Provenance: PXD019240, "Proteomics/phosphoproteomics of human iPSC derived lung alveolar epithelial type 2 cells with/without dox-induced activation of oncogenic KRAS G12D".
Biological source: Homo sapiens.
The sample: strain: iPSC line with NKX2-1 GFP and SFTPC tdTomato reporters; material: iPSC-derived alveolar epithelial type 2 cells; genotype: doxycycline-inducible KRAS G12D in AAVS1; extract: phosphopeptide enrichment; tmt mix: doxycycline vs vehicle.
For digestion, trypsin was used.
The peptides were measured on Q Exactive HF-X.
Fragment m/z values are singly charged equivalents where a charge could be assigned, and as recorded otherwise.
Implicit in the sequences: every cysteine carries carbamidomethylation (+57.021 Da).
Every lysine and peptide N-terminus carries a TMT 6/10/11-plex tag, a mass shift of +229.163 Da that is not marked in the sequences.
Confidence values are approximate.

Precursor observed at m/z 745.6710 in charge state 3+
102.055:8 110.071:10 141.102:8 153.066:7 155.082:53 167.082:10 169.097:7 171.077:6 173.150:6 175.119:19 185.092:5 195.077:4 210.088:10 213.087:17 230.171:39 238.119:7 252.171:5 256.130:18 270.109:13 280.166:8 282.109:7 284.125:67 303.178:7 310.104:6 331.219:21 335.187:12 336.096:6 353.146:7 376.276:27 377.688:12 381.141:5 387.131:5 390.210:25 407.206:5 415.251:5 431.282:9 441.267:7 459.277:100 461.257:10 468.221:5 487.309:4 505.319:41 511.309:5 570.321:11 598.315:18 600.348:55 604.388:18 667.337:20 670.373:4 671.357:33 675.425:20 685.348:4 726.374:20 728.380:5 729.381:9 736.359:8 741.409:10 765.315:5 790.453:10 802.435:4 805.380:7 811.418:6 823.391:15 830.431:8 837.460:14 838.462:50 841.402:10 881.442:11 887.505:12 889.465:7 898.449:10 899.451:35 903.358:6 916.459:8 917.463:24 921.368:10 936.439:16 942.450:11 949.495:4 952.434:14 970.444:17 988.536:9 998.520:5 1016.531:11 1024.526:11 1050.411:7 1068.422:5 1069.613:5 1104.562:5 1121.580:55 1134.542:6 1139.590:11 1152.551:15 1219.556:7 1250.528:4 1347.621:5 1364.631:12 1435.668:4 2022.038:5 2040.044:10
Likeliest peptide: SSGHSS[Phospho]SELS[Phospho]PDAVEK (low) or SSGHS[Phospho]SSELS[Phospho]PDAVEK (low)
Too few site-determining ions to place the modification firmly.
Protein: Serine/arginine repetitive matrix protein 2 (SRRM2, Q9UQ35) | Position in protein: 1378-1393 | Organism: Homo sapiens | Neutral mass: 2233.991 Da
Interpreted peaks for the first candidate:
102.055 E immonium
110.071 H immonium
230.171 cleaved tag
376.276 y1
377.688 b6-H3PO4²⁺
461.257 b3
487.309 y2-H2O
505.319 y2
570.321 a4
598.315 b4
604.388 y3
667.337 b5-H2O
675.425 y4
685.348 b5
790.453 y5
841.402 b7-H3PO4
887.505 y6
921.368 b7-H2O
970.444 b8-H3PO4
1050.411 b8-H2O
1068.422 b8
1069.613 y8-H3PO4
1250.528 b10-H3PO4